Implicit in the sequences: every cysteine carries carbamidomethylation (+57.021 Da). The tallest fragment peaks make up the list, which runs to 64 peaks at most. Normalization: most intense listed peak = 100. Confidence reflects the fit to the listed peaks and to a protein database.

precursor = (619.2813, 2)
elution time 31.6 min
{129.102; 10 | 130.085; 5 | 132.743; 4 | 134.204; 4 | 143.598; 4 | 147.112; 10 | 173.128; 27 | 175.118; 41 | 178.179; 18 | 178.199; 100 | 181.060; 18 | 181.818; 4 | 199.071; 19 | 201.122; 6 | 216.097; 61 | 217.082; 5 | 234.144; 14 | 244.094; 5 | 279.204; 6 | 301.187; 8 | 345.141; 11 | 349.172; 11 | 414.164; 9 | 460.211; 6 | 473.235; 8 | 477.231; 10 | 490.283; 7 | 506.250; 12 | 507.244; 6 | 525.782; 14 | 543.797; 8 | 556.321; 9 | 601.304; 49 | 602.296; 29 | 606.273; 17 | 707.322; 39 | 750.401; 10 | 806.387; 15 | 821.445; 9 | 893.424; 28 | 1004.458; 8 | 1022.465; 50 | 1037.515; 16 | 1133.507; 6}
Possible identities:
- SQESVTEQDSK, probability 99%
Formula: C48H80N14O24
Error: +0.9 ppm
Explained intensity: 49%
Measured neutral mass: 1236.548 Da
Residues the ladder does not order: S1-Q2
What each peak is:
* 129.102 = y1-18
* 130.085 = y1-17
* 147.112 = y1
* 173.128 = int. VT-28
* 199.071 = b2-17
* 201.122 = int. VT
* 216.097 = b2
* 217.082 = int. ES
* 234.144 = y2
* 244.094 = int. QD
* 345.141 = b3
* 349.172 = y3
* 414.164 = b4-18
* 477.231 = y4
* 606.273 = y5
* 707.322 = y6
* 806.387 = y7
* 893.424 = y8
* 1004.458 = y9-18
* 1022.465 = y9
* 1133.507 = y10-17

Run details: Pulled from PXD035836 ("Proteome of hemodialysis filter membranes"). The sample comes from Homo sapiens. Experimental condition: material: hemodialysis membrane eluate; clinical group: end stage renal disease; treatment: hemodialysis; extract: chaotropic buffer elution; method: Orbitrap Fusion Lumos. Proteins were cut into peptides with trypsin. Which fragmentation method? HCD.